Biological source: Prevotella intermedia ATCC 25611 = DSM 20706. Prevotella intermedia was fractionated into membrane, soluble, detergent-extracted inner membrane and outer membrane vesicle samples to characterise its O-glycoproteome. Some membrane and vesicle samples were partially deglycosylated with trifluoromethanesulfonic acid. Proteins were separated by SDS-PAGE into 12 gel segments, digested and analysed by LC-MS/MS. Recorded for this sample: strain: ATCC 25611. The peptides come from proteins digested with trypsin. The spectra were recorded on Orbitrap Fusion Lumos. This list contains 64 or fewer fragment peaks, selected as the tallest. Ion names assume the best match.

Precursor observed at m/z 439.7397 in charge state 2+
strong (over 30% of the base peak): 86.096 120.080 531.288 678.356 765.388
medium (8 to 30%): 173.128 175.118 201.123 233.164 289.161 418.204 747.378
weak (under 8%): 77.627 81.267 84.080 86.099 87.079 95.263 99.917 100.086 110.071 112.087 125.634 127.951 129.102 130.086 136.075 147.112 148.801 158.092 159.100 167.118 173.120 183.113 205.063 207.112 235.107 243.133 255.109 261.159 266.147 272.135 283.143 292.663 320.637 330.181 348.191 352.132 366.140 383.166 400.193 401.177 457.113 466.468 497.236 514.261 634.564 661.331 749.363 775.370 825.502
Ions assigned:
| m/z | ion |
|---|---|
| 175.118 | y1 |
| 289.161 | y2 |
| 418.204 | y3 |
| 531.288 | y4 |
| 266.147 | y4(2+) |
| 678.356 | y5 |
| 765.388 | y6 |
| 201.123 | b2 |
| 348.191 | b3 |
| 158.092 | y1-NH3 |
| 272.135 | y2-NH3 |
| 400.193 | y3-H2O |
| 401.177 | y3-NH3 |
| 514.261 | y4-NH3 |
| 661.331 | y5-NH3 |
| 747.378 | y6-H2O |
| 183.113 | b2-H2O |
| 330.181 | b3-H2O |
| 173.128 | a2 |
| 207.112 | internal SF-CO |
| 233.164 | internal FI-CO |
| 235.107 | internal SF |
| 243.133 | internal IE |
| 261.159 | internal FI |
| 86.096 | immonium L/I |
| 112.087 | immonium R-NH3 |
| 120.080 | immonium F |
Match: ISFIENR
Estimated probability: 0.99
Close rivals: none in contention
Precursor mass error: -1.0 ppm
Backbone bonds with an ion: 6 of 6
Source protein: Lipoprotein signal peptidase (lspA, A0A2A6EFV4)
Precursor neutral mass: 877.465 Da